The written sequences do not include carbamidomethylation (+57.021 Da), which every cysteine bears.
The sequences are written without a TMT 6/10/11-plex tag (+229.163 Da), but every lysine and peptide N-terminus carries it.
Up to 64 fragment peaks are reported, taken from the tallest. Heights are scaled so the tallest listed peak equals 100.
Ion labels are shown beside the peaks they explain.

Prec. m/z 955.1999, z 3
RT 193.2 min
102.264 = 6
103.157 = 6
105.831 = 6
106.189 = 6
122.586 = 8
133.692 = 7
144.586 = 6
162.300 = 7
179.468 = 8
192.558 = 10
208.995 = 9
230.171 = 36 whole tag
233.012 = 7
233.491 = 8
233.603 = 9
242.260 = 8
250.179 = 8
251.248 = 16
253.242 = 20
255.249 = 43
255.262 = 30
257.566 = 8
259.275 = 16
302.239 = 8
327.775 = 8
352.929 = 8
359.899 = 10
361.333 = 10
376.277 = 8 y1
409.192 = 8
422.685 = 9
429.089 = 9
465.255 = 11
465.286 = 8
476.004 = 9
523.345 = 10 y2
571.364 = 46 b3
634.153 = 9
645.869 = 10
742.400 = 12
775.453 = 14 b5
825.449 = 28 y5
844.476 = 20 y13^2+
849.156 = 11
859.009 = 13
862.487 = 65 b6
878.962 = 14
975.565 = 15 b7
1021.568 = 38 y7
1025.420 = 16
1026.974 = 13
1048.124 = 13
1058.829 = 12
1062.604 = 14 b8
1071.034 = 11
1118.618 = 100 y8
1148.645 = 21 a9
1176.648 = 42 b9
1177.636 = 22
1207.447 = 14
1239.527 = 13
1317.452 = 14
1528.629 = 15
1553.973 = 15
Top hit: LLDFGSLSNLQVTQPPVGMNFK
Estimated confidence: 99%
Also possible: nothing close
PTMs: only the fixed ones | Chemical formula: C125[13C]8H213N29[15N]2O36S | Calculated mass: 2862.5719 Da | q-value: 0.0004 | Precursor neutral mass: 2862.578 Da

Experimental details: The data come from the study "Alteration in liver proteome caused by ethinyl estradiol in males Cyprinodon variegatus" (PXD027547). Organism: Cyprinodon variegatus. Sample conditions: run type: fraction series; material: liver; sex: male; TMT mix: 5 ethinyl estradiol 100 ng/L pools and 5 solvent control (DMSO) pools; time: 7 days exposure. Proteins were cut into peptides with trypsin. What were the spectra measured on? LTQ Orbitrap Elite.